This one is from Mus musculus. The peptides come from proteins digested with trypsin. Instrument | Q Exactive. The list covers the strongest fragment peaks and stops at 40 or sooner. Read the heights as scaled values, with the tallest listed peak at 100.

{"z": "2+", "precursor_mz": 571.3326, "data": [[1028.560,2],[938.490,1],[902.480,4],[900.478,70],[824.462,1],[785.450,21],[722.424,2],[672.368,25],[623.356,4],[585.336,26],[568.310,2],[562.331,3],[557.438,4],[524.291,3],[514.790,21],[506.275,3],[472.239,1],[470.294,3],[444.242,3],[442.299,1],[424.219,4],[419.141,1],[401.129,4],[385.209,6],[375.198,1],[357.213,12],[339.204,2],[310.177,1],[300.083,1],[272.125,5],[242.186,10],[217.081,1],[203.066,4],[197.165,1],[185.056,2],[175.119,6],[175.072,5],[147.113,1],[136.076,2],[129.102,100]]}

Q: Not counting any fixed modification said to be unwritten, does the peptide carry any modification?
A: No reportable modification.

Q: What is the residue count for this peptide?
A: Its length is 10 residues.

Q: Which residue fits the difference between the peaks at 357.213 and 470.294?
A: Gap of 113.081 observed, consistent with residue mass 113.084 for leucine or isoleucine (L/I).

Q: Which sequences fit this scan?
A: LKDLSPIAER
Match probability: 99%

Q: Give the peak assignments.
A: y1 175.119 | b2 242.186 | b3-H2O 339.204 | b3 357.213 | y3 375.198 | a4 442.299 | internal-KDLS 444.242 | b4 470.294 | y9-NH3(2+) 506.275 | y9(2+) 514.790 | precursor-H2O(2+) 562.331 | y5-NH3 568.310 | y5 585.336 | y6 672.368 | y7 785.450 | y8 900.478